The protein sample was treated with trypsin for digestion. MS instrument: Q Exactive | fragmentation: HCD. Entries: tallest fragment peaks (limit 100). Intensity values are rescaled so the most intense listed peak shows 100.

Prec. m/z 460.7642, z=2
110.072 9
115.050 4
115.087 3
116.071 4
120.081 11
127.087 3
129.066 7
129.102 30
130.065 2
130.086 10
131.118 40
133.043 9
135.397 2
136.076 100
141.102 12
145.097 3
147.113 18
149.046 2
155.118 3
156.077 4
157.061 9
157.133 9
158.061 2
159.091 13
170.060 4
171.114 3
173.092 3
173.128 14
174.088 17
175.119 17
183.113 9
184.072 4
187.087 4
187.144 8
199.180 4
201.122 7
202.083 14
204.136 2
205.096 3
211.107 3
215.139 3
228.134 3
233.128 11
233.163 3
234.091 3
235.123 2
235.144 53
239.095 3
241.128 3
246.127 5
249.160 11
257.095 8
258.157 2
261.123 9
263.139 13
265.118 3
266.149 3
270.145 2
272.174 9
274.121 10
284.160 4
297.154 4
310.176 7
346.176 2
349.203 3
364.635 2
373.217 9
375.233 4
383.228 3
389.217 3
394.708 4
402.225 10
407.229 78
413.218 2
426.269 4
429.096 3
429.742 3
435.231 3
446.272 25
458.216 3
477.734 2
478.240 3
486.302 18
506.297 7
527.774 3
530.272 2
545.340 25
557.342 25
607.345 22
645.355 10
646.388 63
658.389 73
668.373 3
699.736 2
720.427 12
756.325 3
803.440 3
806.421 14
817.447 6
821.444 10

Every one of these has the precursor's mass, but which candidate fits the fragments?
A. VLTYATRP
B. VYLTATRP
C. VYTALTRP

C

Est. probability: 99%
Fragment assignments:
mz,ion
136.076,Y immonium
407.229,a4
658.389,y6
235.144,a2
557.342,y5
486.302,y4
263.139,b2
821.444,y7
402.225,y7-H2O²⁺
272.174,y2
373.217,y3
116.071,y1
803.440,y7-H2O
435.231,b4
346.176,b3-H2O